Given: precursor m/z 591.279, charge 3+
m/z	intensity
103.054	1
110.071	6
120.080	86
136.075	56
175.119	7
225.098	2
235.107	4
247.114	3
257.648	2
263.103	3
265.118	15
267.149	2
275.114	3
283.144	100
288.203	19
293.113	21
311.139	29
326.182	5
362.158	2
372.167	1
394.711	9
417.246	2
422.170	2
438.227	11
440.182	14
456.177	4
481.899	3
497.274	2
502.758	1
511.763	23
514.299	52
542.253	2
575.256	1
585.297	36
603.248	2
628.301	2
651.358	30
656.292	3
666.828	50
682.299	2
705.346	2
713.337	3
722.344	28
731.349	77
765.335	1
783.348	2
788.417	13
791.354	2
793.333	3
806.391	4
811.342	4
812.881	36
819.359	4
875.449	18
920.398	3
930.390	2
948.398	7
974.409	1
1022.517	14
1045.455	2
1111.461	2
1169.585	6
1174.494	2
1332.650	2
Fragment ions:
ion	m/z
y1	175.119
y2	288.203
y3	417.246
y4	514.299
y5	651.358
y5^2	326.182
y6	788.417
y6^2	394.711
y7	875.449
y7^2	438.227
y8	1022.517
y8^2	511.763
y9	1169.585
y9^2	585.297
y10	1332.650
y10^2	666.828
y11^2	731.349
y12^2	812.881
y12^3	542.253
b2	311.139
b3	440.182
b4	603.248
y4-NH3	497.274
y8-H2O^2	502.758
y11-H2O^2	722.344
b3-H2O	422.170
a2	283.144
int SH	225.098
int FS	235.107
int YE-CO	265.118
int YE	293.113
int SHH	362.158
int FSH	372.167
int YEY	456.177
imm. H	110.071
imm. F	120.080
imm. Y	136.075
Assignment: FYEYFFSHHPELR
Chance of being right: 0.99
Modifications: none
Monoisotopic mass: 1770.8154 Da
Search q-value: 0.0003
Protein's organism: Heligmosomoides polygyrus
Neutral mass: 1770.815 Da
Residues the ladder does not order: none

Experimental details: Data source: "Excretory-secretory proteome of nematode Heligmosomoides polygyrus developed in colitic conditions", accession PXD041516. Biological source: Heligmosomoides polygyrus bakeri. Experimental condition: material: excretory-secretory products; time: L4 stage (6 days post infection). Enzyme used for proteolysis: trypsin. Mass spectrometer used: LTQ Orbitrap Elite.